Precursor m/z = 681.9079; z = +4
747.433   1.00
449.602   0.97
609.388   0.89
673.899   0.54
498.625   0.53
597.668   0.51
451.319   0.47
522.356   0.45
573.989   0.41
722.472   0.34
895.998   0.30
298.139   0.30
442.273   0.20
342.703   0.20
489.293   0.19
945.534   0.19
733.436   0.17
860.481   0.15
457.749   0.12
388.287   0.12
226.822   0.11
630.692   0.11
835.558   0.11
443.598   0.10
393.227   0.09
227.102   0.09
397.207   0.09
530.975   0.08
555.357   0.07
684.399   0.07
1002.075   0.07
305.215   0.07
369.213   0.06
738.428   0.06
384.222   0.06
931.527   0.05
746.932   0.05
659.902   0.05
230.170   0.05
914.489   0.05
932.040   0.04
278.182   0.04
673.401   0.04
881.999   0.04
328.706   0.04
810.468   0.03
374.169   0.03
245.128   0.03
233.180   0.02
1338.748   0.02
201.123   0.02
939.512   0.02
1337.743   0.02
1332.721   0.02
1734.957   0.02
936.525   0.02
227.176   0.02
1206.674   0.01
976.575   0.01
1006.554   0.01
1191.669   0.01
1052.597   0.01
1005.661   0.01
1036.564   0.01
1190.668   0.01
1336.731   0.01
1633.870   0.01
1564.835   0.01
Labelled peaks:
451.319: y(1)
522.356: y(2)
609.388: y(3)
722.472: y(4)
835.558: y(5)
1005.661: y(7)
442.273: b(1)
555.357: b(2)
278.182: b(2) 2+
684.399: b(3)
342.703: b(3) 2+
393.227: b(4) 2+
914.489: b(5)
457.749: b(5) 2+
673.899: b(6) 2+
449.602: b(6) 3+
747.433: b(7) 2+
498.625: b(7) 3+
530.975: b(8) 3+
860.481: b(9) 2+
573.989: b(9) 3+
895.998: b(10) 2+
597.668: b(10) 3+
945.534: b(11) 2+
630.692: b(11) 3+
1002.075: b(12) 2+
384.222: b(4)-H2O 2+
738.428: b(7)-H2O 2+
936.525: b(11)-H2O 2+
201.123: LS internal
227.102: PE internal
227.176: LL internal
245.128: FP internal
298.139: PEA internal
374.169: FPE internal
397.207: PEAV internal
810.468: TEK[+304.2071]F internal
305.215: intact tag
Interpretation: [+304.2071]-HLETEK[+304.2071]FPEAVLLSAK[+304.2071] - confident
Elemental formula: C107[13C]21H209N23[15N]6O34 | Theoretical neutral mass: 2723.6043 Da | Bonds covered: 15 of 15 | Measured neutral mass: 2723.602 Da | Residues whose order the peaks leave open: none

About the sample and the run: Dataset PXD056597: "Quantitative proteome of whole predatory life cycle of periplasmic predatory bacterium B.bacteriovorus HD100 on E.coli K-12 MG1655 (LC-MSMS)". Organism: Bdellovibrio bacteriovorus HD100. The sample: strain: HD100 and K-12 MG1655; material: cell pellet; genotype: wild type; medium: Ca/HEPES buffer. Peptides were generated by digestion with trypsin. Spectra from Orbitrap Fusion Lumos.